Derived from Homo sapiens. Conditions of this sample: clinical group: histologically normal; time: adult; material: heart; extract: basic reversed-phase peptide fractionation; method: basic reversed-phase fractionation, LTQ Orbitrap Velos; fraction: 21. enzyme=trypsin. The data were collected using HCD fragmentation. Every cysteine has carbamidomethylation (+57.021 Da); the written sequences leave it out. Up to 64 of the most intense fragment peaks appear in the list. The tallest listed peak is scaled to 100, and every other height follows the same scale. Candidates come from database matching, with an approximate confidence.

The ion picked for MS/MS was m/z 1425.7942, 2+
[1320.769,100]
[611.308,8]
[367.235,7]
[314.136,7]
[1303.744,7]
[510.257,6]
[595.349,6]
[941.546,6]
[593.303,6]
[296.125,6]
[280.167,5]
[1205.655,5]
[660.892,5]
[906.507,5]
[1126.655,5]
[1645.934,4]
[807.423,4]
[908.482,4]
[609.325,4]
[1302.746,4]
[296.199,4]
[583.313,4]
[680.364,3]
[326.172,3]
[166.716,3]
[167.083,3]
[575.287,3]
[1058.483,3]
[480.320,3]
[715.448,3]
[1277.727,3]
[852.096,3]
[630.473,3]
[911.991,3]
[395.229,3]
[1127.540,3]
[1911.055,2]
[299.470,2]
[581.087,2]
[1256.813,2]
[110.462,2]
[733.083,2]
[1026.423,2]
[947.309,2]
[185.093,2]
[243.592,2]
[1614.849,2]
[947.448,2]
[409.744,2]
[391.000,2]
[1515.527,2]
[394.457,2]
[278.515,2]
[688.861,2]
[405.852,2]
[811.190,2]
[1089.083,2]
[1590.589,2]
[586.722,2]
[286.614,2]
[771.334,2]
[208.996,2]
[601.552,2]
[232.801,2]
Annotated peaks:
167.083  b2-H2O
185.093  b2
280.167  b3-H2O
296.125  int(PSE-H2O)
296.199  int(PVV)
314.136  int(PSE)
326.172  int(EPV)
367.235  a4
395.229  b4
480.320  int(PVVAL)
510.257  int(PSEPV)
583.313  a6
593.303  b6-H2O
595.349  int(PVVALD)
609.325  int(PSEPVV)
611.308  b6
715.448  y6
807.423  b8
906.507  b9
941.546  y8
1126.655  y10
1205.655  b12
1302.746  y12-H2O
1303.744  y12-NH3
1320.769  y12
1645.934  y15
Best candidate: PSLPSEPVVALDPIDPPGKPEVINITR
P(correct): 0.90
Mods: none | Theoretical neutral mass: 2849.5539 Da | Precursor error: +7.0 ppm | Share of listed intensity explained: 70% | From protein: Titin (TTN, Q8WZ42) | Position in protein: 21188-21214 | Organism: Homo sapiens | Neutral mass: 2849.574 Da | Stretches of unproven order: P1-S2, L3-P4, S5-E6, P7-V8, A10-D12, P13-D15, G18-K19, P20-E21, V22-R27